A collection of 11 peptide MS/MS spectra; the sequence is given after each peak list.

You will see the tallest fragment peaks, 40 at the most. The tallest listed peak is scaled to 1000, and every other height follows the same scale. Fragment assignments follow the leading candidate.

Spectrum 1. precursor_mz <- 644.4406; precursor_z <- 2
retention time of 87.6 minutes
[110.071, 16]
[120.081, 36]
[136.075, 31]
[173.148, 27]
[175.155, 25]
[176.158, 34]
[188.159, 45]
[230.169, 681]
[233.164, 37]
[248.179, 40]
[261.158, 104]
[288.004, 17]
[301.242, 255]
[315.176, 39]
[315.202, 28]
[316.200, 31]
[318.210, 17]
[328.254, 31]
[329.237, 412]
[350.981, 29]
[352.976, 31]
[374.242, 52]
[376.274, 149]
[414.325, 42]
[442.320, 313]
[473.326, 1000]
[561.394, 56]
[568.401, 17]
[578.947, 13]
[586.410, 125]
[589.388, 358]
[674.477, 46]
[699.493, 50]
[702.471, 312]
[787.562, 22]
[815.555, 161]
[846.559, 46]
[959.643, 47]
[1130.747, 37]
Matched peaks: F immonium (120.08), cleaved tag (230.17), int(LF-CO) (233.16), int(LF) (261.16), a1 (301.24), b1 (329.24), int(LFL) (374.24), y1 (376.27), a2 (414.33), b2 (442.32), y2 (473.33), a3 (561.39), y3-H2O (568.40), y3 (586.41), b3 (589.39), a4 (674.48), y4 (699.49), b4 (702.47), a5 (787.56), b5 (815.56), y5 (846.56), y6 (959.64)
Putative peptide: [TMT6plex]-VLFLIPK[TMT6plex] (prob. 0.99)
Mods: a TMT 6/10/11-plex tag on the N-terminus and a TMT 6/10/11-plex tag on K7
Calculated mass: 1286.8732 Da
Backbone bonds with an ion: 6 of 6

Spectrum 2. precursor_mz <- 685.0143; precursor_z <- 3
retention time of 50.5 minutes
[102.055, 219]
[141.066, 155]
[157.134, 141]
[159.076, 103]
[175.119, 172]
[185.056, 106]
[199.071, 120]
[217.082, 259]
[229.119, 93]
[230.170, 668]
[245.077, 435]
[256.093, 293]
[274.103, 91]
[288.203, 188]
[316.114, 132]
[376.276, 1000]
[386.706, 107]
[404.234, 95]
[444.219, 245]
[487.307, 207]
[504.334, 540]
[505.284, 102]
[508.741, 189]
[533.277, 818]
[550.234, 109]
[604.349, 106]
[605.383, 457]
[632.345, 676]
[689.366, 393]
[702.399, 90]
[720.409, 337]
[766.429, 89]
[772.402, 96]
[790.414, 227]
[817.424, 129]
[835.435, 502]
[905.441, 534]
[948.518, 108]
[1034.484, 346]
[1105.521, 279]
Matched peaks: E immonium (102.06), int(GT-H2O) (141.07), int(GT) (159.08), int(SE-H2O) (199.07), int(SE) (217.08), int(EV) (229.12), cleaved tag (230.17), int(DE) (245.08), int(GTD-H2O) (256.09), int(GTD) (274.10), int(DEA) (316.11), y1 (376.28), b2 (404.23), y2-NH3 (487.31), y2 (504.33), a3 (505.28), b3 (533.28), a4 (604.35), y3 (605.38), b4 (632.35), b5 (689.37), y4-H2O (702.40), y4 (720.41), b6-H2O (772.40), b6 (790.41), y5-H2O (817.42), y5 (835.44), b7 (905.44), y6 (948.52), b8 (1034.48), b9 (1105.52)
Putative peptide: [TMT6plex]-SSEVGTDEALDDTQK[TMT6plex] (prob. 0.99)
Mods: a TMT 6/10/11-plex tag on the N-terminus and a TMT 6/10/11-plex tag on K15
Calculated mass: 2052.0265 Da
Backbone bonds with an ion: 13 of 14
Protein: STE20-like serine/threonine-protein kinase (Slk, O54988)

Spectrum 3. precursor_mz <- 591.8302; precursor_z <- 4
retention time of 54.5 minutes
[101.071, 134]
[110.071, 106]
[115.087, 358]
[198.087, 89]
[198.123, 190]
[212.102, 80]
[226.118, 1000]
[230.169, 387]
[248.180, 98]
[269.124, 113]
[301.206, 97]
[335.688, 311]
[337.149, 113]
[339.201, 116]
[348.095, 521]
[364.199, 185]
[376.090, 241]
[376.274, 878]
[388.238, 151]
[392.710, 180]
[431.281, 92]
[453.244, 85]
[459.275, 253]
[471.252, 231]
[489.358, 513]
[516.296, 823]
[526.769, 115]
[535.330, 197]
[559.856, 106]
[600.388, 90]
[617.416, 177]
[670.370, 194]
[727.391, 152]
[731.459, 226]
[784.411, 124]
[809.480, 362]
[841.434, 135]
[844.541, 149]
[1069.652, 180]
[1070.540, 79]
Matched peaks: Q immonium (101.07), int(QP-CO) (198.12), int(GPG) (212.10), int(QP) (226.12), cleaved tag (230.17), int(GPGG) (269.12), b1 (301.21), int(PQL) (339.20), y1 (376.27), b2 (388.24), a3 (431.28), int(PQLN) (453.24), b3 (459.28), y2 (489.36), b4 (516.30), y7²⁺ (535.33), y3-NH3 (600.39), y3 (617.42), b6 (670.37), b7 (727.39), y4 (731.46), b8 (784.41), b9 (841.43), y5 (844.54), y7 (1069.65), b11 (1070.54)
Putative peptide: [TMT6plex]-ASAGPGGGGTQPQPQLNQLK[TMT6plex] (prob. 0.99)
Mods: a TMT 6/10/11-plex tag on the N-terminus and a TMT 6/10/11-plex tag on K20
Calculated mass: 2363.2963 Da
Backbone bonds with an ion: 15 of 19
Protein: Probable ATP-dependent RNA helicase DDX6 (Ddx6, P54823)

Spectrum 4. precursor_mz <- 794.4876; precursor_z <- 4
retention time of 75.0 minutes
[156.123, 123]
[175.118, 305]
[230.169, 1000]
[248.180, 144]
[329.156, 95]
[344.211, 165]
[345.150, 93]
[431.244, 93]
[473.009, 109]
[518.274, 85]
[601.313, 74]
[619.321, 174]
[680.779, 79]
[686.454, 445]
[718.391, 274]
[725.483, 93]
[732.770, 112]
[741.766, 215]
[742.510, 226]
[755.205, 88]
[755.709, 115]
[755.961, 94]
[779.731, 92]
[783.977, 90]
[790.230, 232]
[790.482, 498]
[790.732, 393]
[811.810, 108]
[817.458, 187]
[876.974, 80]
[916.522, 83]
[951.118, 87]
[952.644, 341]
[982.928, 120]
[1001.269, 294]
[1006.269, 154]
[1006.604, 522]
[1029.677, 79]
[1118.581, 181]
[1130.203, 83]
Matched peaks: y1 (175.12), cleaved tag (230.17), b1 (344.21), b2 (431.24), b3 (518.27), b4-H2O (601.31), b4 (619.32), y11³⁺ (686.45), b5 (718.39), y4-NH3 (725.48), b14³⁺ (741.77), y4 (742.51), precursor-NH3⁴⁺ (790.23), precursor-NH3⁴⁺+i (790.48), precursor-NH3⁴⁺+2i (790.73), b16³⁺ (811.81), b6 (817.46), b12²⁺ (876.97), b7 (916.52), y6 (952.64), b9 (1118.58), y13²⁺ (1130.20)
Putative peptide: [TMT6plex]-NSSTVVVSDK[TMT6plex]YNLK[TMT6plex]PIPLK[TMT6plex]R (prob. 0.99)
Mods: a TMT 6/10/11-plex tag on the N-terminus, a TMT 6/10/11-plex tag on K10, a TMT 6/10/11-plex tag on K14 and a TMT 6/10/11-plex tag on K19
Calculated mass: 3173.9311 Da
Backbone bonds with an ion: 12 of 19
Protein: Serine/threonine-protein phosphatase 1 regulatory subunit 10 (Ppp1r10, Q80W00)

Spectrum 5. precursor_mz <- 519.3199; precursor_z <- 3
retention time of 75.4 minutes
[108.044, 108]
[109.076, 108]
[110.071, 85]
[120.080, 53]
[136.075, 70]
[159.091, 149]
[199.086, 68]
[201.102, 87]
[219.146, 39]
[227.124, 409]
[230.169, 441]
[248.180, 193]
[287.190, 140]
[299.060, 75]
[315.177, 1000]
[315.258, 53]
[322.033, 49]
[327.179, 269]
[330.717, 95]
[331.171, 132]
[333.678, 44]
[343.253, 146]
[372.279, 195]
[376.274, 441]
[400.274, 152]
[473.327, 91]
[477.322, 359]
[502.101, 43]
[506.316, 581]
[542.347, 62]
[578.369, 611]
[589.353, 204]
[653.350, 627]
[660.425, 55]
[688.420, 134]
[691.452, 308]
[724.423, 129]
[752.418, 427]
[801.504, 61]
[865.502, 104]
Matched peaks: Y immonium (136.08), cleaved tag (230.17), a1 (315.26), b1 (343.25), y1 (376.27), y2 (477.32), b2 (506.32), y3 (578.37), b3-CH4SO (589.35), b3 (653.35), b4-CH4SO (688.42), y4 (691.45), a4 (724.42), b4 (752.42), b5-CH4SO (801.50), b5 (865.50)
Putative peptide: [TMT6plex]-LYM[Oxidation]VLITTK[TMT6plex] (prob. 0.99)
Mods: a TMT 6/10/11-plex tag on the N-terminus, oxidation on M3 and a TMT 6/10/11-plex tag on K9
Calculated mass: 1554.9461 Da
Backbone bonds with an ion: 8 of 8
Protein: Coatomer subunit delta (Arcn1, Q5XJY5)

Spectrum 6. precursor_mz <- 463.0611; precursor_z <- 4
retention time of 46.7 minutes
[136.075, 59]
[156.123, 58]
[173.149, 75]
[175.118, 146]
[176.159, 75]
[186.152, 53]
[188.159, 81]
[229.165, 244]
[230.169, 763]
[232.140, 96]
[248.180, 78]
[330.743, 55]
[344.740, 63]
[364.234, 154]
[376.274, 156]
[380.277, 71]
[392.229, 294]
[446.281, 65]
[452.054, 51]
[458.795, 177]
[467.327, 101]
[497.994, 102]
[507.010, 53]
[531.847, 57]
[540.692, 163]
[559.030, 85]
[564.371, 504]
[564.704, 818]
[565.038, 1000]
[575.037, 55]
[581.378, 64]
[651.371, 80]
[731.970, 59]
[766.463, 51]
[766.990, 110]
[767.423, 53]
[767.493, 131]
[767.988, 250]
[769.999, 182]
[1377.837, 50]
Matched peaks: cleaved tag (230.17), b2²⁺ (344.74), y1 (376.27), b4²⁺ (458.80), y4²⁺ (467.33), y7³⁺ (507.01), y5²⁺ (531.85), y6²⁺ (581.38)
Putative peptide: [TMT6plex]-TK[TMT6plex]VEISK[TMT6plex]K[TMT6plex] (prob. 0.90)
Mods: a TMT 6/10/11-plex tag on the N-terminus, a TMT 6/10/11-plex tag on K2, a TMT 6/10/11-plex tag on K7 and a TMT 6/10/11-plex tag on K8
Calculated mass: 1848.2220 Da
Backbone bonds with an ion: 5 of 7
Protein: Bifunctional glutamate/proline--tRNA ligase (Eprs1, Q8CGC7)

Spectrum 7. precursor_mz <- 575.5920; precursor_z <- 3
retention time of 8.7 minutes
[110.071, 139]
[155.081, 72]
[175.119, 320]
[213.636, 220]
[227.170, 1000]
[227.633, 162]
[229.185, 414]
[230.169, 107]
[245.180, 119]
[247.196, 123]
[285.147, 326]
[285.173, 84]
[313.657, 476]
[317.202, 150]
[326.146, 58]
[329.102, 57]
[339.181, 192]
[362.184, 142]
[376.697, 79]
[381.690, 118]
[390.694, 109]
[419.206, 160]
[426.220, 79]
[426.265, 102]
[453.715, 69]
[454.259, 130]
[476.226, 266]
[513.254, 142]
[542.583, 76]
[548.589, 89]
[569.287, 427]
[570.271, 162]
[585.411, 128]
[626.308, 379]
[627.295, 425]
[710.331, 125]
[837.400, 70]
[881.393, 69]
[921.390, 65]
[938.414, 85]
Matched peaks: H immonium (110.07), int(GP) (155.08), y1 (175.12), b2²⁺ (227.63), cleaved tag (230.17), b3²⁺ (285.15), b4²⁺ (313.66), b1 (317.20), int(PGGN) (326.15), b5²⁺ (362.18), b6-H2O²⁺ (381.69), b6²⁺ (390.69), b7²⁺ (419.21), y4 (426.22), a2 (426.27), b2 (454.26), b8²⁺ (476.23), y5 (513.25), b3 (569.29), y6 (570.27), b4 (626.31), y7 (627.30), y8-CH4SO (710.33), b7 (837.40), y10-CH4SO (881.39), y11-CH4SO (938.41)
Putative peptide: [TMT6plex]-SHDGPGGNM[Oxidation]GGSGGHR (prob. 0.99)
Mods: a TMT 6/10/11-plex tag on the N-terminus and oxidation on M9
Calculated mass: 1723.7648 Da
Backbone bonds with an ion: 13 of 15
Protein: Serine/threonine-protein phosphatase 1 regulatory subunit 10 (Ppp1r10, Q80W00)

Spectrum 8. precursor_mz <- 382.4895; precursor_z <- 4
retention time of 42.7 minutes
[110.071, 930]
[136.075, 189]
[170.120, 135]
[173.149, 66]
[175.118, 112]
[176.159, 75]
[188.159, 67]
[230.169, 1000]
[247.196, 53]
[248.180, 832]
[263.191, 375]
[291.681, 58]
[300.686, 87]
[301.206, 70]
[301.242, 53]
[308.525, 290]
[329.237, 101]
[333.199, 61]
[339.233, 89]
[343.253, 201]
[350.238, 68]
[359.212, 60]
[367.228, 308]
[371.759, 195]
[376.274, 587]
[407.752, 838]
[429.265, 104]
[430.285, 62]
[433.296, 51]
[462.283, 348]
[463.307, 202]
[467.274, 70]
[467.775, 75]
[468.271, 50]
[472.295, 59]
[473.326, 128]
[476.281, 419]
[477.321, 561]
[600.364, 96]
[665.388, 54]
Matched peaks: H immonium (110.07), cleaved tag (230.17), a1 (301.24), b1 (329.24), b4²⁺ (350.24), y1 (376.27), b5²⁺ (407.75), b2 (430.29), b6-H2O²⁺ (467.27), b6-H2O²⁺+i (467.78), b6²⁺ (476.28), y2 (477.32)
Putative peptide: [TMT6plex]-VTIRDHVTK[TMT6plex] (prob. 0.99)
Mods: a TMT 6/10/11-plex tag on the N-terminus and a TMT 6/10/11-plex tag on K9
Calculated mass: 1525.9346 Da
Backbone bonds with an ion: 7 of 8
Protein: Centrosomal protein of 170 kDa (Cep170, Q6A065)

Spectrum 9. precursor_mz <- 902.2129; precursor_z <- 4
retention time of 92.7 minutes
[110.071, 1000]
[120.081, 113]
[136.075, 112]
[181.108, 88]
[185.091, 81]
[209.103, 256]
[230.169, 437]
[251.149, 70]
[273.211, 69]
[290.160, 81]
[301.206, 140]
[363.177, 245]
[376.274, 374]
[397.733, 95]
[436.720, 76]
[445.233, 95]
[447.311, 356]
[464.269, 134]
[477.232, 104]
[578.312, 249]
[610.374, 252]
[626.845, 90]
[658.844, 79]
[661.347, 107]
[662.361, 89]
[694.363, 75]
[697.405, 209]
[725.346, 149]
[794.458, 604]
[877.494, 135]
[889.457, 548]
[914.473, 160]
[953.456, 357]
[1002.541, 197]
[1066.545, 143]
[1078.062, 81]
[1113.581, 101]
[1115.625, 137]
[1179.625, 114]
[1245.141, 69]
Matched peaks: H immonium (110.07), F immonium (120.08), Y immonium (136.08), int(HA-CO) (181.11), int(PS) (185.09), int(HA) (209.10), cleaved tag (230.17), int(IH) (251.15), a1 (273.21), b1 (301.21), y1 (376.27), y5²⁺ (397.73), y2 (447.31), b2 (464.27), b3 (578.31), y3 (610.37), b9²⁺ (658.84), b4-CH4SO (661.35), b10²⁺ (694.36), y4 (697.41), b4 (725.35), y5 (794.46), y6-CH4SO (877.49), b6-CH4SO (889.46), b6 (953.46), b7-CH4SO (1002.54), b7 (1066.55), b8-CH4SO (1115.63), b8 (1179.63)
Putative peptide: [TMT6plex]-AYNM[Oxidation]LDIIHAVIDEREFFEIM[Oxidation]PSYAK[TMT6plex] (prob. 0.99)
Mods: a TMT 6/10/11-plex tag on the N-terminus, oxidation on M4, oxidation on M21 and a TMT 6/10/11-plex tag on K26
Calculated mass: 3604.8352 Da
Backbone bonds with an ion: 14 of 25
Protein: Propionyl-CoA carboxylase beta chain, mitochondrial (Pccb, Q99MN9)

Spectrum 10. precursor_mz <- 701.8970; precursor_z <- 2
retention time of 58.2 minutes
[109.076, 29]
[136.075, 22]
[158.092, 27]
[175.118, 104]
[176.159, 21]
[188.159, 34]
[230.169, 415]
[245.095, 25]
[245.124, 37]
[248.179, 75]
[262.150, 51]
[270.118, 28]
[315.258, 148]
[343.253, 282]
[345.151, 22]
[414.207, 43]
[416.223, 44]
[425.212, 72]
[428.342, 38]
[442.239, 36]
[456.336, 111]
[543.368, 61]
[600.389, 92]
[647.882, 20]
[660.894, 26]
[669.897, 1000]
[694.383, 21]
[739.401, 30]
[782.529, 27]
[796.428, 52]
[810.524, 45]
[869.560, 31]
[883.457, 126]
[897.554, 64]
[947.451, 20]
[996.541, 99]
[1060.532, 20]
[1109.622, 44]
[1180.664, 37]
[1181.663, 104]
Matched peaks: y1-NH3 (158.09), y1 (175.12), cleaved tag (230.17), y2-NH3 (245.12), y2 (262.15), a1 (315.26), b1 (343.25), a2 (428.34), y4-CH4SO (442.24), b2 (456.34), b3 (543.37), b4 (600.39), precursor-CH4SO²⁺ (669.90), y7-CH4SO (739.40), a6 (782.53), y8-CH4SO (796.43), b6 (810.52), a7 (869.56), y9-CH4SO (883.46), b7 (897.55), y9 (947.45), y10-CH4SO (996.54), y10 (1060.53)
Putative peptide: [TMT6plex]-LISGPLSPM[Oxidation]SR (prob. 0.99)
Mods: a TMT 6/10/11-plex tag on the N-terminus and oxidation on M9
Calculated mass: 1401.7853 Da
Backbone bonds with an ion: 8 of 10
Protein: Protein PRRC2A (Prrc2a, Q7TSC1)

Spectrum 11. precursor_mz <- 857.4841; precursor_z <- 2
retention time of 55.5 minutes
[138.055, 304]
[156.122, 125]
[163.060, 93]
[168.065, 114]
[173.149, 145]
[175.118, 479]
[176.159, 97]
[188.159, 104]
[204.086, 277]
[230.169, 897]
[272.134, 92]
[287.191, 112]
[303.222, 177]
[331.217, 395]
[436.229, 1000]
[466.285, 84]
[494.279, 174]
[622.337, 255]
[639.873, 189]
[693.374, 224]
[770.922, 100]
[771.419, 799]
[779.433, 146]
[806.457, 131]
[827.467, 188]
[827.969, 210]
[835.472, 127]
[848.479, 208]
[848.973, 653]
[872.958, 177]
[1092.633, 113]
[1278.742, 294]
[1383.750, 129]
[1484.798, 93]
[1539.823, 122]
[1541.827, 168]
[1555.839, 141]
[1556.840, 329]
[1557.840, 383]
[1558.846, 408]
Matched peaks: y1 (175.12), cleaved tag (230.17), y2-NH3 (272.13), a1 (303.22), b1 (331.22), y3 (436.23), a2 (466.29), b2 (494.28), b3 (622.34), b7²⁺ (639.87), b4 (693.37), b5 (806.46), precursor-H2O²⁺ (848.48), precursor-NH3²⁺ (848.97), y7 (1092.63), b7 (1278.74), y9 (1383.75)
Putative peptide: [TMT6plex]-TYQAIK[TMT6plex]DFNR (prob. 0.99)
Mods: a TMT 6/10/11-plex tag on the N-terminus and a TMT 6/10/11-plex tag on K6
Calculated mass: 1712.9615 Da
Backbone bonds with an ion: 7 of 9
Protein: Acetyl-CoA carboxylase 1 (Acaca, Q5SWU9)

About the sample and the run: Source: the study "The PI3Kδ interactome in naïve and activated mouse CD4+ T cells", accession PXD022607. The sample is from Mus musculus. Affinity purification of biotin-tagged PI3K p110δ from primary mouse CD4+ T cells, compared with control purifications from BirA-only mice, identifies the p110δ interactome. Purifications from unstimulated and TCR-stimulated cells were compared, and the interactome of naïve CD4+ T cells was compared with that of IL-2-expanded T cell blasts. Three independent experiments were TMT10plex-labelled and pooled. Sample details: material: CD4+ T cell blasts; extract: streptavidin affinity purification; mixed: p110δ-AviTag vs control pull-down, unstimulated vs TCR-stimulated. enzyme=trypsin. Mass spectrometer: Q Exactive Plus. Fragmentation method: HCD.